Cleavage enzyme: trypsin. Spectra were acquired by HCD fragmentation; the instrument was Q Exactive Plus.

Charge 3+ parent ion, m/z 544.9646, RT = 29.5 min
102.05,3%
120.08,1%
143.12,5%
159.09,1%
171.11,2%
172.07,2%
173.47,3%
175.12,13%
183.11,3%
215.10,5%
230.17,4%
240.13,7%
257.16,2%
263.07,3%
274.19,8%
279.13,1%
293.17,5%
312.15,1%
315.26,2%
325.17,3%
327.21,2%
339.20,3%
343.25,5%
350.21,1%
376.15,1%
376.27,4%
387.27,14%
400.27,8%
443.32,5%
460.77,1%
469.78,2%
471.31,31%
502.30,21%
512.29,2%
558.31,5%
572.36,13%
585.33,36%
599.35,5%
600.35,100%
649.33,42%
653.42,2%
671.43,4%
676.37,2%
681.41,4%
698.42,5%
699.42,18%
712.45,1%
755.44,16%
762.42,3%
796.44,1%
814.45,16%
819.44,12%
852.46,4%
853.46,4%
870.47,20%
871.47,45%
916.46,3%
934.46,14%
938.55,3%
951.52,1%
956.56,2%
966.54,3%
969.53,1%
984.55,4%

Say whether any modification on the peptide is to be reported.
Affirmative: a TMT 6/10/11-plex tag on the N-terminus and oxidation on M9.

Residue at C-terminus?
Arginine, i.e. R.

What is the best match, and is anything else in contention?
(tmt)-LGAEVDGIM(ox)DLVR
Confidence: almost certain

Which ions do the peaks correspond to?
102.05 (immonium E), 143.12 (int(GI-CO)), 171.11 (int(GI)), 175.12 (y1), 215.10 (int(VD)), 230.17 (tag ion), 257.16 (y2-NH3), 263.07 (int(M(ox)D)), 274.19 (y2), 293.17 (y5-CH4SO²⁺), 315.26 (a1), 325.17 (y5²⁺), 343.25 (b1), 376.15 (int(IM(ox)D)), 387.27 (y3), 400.27 (b2), 443.32 (a3), 471.31 (b3), 502.30 (y4), 572.36 (a4), 585.33 (y5-CH4SO), 600.35 (b4), 649.33 (y5), 671.43 (a5), 681.41 (b5-H2O), 698.42 (y6-CH4SO), 699.42 (b5), 755.44 (y7-CH4SO), 762.42 (y6), 796.44 (b6-H2O), 814.45 (b6), 819.44 (y7), 853.46 (b7-H2O), 870.47 (y8-CH4SO), 871.47 (b7), 916.46 (y8-H2O), 934.46 (y8), 956.56 (a8), 966.54 (b8-H2O), 969.53 (y9-CH4SO), 984.55 (b8)

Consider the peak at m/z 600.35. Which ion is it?
For m/z 600.35, the assignment is b4: the first 4 residues (LGAE), charge 1+.

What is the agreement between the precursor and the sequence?
The calculated value is m/z 544.9658, and the resulting error is -2.2 ppm.